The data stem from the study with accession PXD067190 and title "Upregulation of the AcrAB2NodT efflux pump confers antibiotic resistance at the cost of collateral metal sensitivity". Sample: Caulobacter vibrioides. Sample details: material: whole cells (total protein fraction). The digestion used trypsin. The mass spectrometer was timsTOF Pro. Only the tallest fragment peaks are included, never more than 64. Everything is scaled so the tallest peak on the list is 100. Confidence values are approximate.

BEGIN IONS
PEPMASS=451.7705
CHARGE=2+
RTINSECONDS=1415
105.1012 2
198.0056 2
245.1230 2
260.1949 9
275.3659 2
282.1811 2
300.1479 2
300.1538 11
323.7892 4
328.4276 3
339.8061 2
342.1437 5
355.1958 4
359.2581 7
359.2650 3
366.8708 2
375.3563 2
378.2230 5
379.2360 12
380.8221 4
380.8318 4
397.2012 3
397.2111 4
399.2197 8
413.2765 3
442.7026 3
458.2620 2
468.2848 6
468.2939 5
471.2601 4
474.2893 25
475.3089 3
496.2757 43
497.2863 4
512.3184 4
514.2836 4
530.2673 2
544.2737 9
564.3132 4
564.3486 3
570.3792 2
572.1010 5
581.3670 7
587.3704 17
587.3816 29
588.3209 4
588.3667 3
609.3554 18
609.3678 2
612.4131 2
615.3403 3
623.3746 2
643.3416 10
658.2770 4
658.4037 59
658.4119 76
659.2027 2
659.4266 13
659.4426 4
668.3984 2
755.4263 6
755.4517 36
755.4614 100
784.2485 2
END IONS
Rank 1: FPAIDVLK
Confidence: 0.99
PTMs: none; Chemical formula: C44H71N9O11; Monoisotopic mass: 901.5273 Da; Error: -0.9 ppm; Cleavages seen: 6 of 7; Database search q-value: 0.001; Source protein: Transcription termination factor Rho (rho, A0A258D2K0); Taxon: Caulobacter vibrioides; Observed mass: 901.526 Da; Cleavage: one end was not made by the enzyme
Peak assignments:
y2+	260.1949
int(PAI)	282.1811
int(AID)	300.1538
y3+	359.2650
int(AIDV)	399.2197
y4+	474.2893
int(PAIDV)	496.2757
b5+	544.2737
y5+	587.3704
int(PAIDVL)	609.3554
b6+	643.3416
y6+	658.4119
y7+	755.4614